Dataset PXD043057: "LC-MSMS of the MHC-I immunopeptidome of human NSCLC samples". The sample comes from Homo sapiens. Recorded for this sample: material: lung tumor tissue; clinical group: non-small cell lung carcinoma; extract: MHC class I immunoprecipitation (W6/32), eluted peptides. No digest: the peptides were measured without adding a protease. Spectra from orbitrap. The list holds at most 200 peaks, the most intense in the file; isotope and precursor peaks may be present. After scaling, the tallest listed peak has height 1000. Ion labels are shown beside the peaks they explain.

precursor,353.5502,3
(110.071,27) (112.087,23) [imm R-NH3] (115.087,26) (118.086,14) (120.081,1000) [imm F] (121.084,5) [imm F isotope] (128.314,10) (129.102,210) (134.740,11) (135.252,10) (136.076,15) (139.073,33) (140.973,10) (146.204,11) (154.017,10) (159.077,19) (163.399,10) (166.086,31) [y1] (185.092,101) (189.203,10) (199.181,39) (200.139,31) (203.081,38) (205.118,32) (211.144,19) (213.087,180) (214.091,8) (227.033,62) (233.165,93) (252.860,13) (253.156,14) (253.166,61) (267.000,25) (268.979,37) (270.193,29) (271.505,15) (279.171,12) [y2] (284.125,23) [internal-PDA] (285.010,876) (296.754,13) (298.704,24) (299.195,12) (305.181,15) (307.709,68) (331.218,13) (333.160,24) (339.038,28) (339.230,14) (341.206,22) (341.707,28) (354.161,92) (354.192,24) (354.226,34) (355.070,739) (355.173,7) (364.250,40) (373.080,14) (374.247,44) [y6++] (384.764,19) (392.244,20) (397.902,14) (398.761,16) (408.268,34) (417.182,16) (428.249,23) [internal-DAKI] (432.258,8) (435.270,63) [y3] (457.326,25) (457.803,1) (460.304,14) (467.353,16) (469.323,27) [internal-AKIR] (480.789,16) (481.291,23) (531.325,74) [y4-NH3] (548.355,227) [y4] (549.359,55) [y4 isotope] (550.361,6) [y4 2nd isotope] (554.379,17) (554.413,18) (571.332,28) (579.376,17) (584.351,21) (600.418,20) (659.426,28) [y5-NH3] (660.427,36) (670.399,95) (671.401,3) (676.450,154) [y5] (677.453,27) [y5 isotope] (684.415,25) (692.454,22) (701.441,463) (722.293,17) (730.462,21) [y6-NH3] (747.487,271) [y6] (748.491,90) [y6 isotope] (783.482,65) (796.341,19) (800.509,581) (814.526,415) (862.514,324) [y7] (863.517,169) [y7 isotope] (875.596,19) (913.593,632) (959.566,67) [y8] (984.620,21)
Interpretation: VPDAKIRIF - 0.99
Mods: none
Monoisotopic mass: 1057.6284 Da
Explained intensity: 31%
Stretches of unproven order: none